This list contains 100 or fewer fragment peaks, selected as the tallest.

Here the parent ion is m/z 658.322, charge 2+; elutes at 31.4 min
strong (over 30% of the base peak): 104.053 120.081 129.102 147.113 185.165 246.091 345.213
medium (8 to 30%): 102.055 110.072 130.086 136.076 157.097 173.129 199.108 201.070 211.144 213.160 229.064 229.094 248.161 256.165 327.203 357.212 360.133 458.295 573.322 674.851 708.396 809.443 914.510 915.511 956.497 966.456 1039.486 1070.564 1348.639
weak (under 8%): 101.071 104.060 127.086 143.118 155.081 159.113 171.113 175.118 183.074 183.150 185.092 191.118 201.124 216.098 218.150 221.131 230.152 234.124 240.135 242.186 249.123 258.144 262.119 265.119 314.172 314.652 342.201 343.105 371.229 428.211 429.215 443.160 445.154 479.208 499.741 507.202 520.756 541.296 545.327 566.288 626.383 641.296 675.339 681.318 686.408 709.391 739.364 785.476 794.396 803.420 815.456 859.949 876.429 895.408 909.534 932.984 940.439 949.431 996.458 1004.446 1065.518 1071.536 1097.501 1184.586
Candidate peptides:
  MNNFTYSIPTK: 0.99
PTMs: none | Chemical formula: C59H90N14O18S | Theoretical neutral mass: 1314.6278 Da | Share of listed intensity explained: 56% | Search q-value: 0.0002 | Neutral mass: 1314.629 Da
Peak labels:
147.113,y1 +K
248.161,y2 +T
345.213,y3 +P
458.295,y4 +I
545.327,y5 +S
708.396,y6 +Y
809.443,y7 +T
956.497,y8 +F
1070.564,y9 +N
1184.586,y10 +N
246.091,b2 +MN
360.133,b3 +N
507.202,b4 +F
129.102,y1-H2O
130.086,y1-NH3
230.152,y2-H2O
327.203,y3-H2O
229.064,b2-NH3
343.105,b3-NH3
479.208,a4
171.113,PT-CO internal
173.129,SI-CO internal
183.150,IP-CO internal
199.108,PT internal
201.124,SI internal
211.144,IP internal
229.094,NN internal
234.124,NF-CO internal
249.123,FT internal
262.119,NF internal
265.119,TY internal
104.053,Imm-M
120.081,Imm-F
136.076,Imm-Y

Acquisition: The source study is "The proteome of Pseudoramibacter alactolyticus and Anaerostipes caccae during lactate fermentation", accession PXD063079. The study's record names Anaerostipes caccae and Pseudoramibacter alactolyticus. Sample details: material: cells; time: mid-exponential phase. Cleavage enzyme: trypsin. Acquired on Q Exactive with HCD.